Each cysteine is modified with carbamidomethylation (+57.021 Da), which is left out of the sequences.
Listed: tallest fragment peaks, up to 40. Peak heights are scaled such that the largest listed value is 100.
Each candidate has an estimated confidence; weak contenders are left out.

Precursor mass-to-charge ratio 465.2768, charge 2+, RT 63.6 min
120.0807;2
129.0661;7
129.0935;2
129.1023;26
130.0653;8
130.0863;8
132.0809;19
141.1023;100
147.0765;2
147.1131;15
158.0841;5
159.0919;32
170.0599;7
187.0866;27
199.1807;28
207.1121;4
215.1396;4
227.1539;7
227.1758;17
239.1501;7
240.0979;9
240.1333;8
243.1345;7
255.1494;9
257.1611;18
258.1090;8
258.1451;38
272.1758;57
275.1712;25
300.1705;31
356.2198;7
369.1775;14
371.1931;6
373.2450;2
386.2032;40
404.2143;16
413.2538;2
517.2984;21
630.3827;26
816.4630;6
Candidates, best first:
1. LWLIEQK | 99%
Chemical formula: C45H72N10O11; Theoretical neutral mass: 928.5382 Da; Precursor mass error: +0.9 ppm; Bonds covered: 6 of 6; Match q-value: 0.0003; Source protein: Pyruvate, phosphate dikinase (TDE_0844, Q73PF5); Protein positions: 311-317; Protein's organism: Treponema denticola; Precursor neutral mass: 928.539 Da
Assignments: 129.1023 y1-H2O; 130.0863 y1-NH3; 147.1131 y1; 159.0919 imm(W); 199.1807 int LI-CO; 215.1396 int IE-CO; 227.1758 int LI; 240.0979 int EQ-H2O; 243.1345 int IE; 257.1611 y2-H2O; 258.1090 int EQ; 258.1451 y2-NH3; 272.1758 a2; 275.1712 y2; 300.1705 b2; 356.2198 int LIE; 371.1931 int IEQ; 386.2032 y3-H2O; 404.2143 y3; 413.2538 b3; 517.2984 y4; 630.3827 y5; 816.4630 y6

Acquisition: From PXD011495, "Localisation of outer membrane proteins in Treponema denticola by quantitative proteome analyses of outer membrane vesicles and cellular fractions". Sample from Treponema denticola ATCC 35405. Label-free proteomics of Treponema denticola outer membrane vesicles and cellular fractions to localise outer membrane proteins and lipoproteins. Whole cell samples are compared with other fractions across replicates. Conditions of this sample: strain: ATCC 35405. Protein digestion was performed with trypsin. The instrument in this experiment was Q Exactive.